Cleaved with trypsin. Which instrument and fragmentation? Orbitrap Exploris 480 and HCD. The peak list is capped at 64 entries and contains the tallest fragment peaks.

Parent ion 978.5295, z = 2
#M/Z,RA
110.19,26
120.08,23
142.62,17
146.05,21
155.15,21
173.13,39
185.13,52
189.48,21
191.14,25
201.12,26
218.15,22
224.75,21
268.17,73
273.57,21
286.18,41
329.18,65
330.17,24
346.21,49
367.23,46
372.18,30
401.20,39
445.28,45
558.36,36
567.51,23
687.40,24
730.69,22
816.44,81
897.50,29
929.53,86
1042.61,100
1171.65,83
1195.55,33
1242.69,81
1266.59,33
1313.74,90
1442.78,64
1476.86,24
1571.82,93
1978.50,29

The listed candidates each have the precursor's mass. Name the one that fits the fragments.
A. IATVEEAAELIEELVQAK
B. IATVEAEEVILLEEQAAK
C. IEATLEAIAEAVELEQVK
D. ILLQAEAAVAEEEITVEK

A fits best.

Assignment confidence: firm
Interpreted peaks: 1042.61 y9, 1571.82 y14, 1313.74 y12, 929.53 y8, 1171.65 y10, 816.44 y7, 1242.69 y11, 268.17 b3-H2O, 329.18 y3-NH3, 1442.78 y13, 185.13 b2, 346.21 y3, 367.23 b4-H2O, 445.28 y4, 286.18 b3, 401.20 internal ATVE, 558.36 y5, 372.18 internal IEE, 201.12 y2-NH3, 687.40 y6, 330.17 internal TVE, 218.15 y2